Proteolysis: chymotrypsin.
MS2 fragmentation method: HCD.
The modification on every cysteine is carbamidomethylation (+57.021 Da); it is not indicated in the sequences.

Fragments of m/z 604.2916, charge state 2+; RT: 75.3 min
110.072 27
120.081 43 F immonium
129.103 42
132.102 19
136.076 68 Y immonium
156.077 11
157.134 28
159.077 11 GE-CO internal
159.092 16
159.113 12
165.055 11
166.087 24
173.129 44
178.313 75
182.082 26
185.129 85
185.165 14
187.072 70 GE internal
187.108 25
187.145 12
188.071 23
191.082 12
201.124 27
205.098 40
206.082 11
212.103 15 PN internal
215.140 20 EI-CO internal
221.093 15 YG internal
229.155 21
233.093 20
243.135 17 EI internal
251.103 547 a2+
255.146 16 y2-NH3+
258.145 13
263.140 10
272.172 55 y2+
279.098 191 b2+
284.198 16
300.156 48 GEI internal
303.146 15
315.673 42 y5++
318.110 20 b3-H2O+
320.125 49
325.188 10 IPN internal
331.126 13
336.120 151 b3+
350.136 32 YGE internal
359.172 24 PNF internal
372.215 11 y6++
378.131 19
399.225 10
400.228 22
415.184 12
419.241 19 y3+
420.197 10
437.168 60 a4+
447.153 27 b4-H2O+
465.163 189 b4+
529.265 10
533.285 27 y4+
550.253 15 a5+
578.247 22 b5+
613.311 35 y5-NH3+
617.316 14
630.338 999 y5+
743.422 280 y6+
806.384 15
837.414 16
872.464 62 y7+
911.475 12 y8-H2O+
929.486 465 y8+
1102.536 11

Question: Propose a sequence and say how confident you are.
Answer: DYGEIPNFPR (confidence 0.99)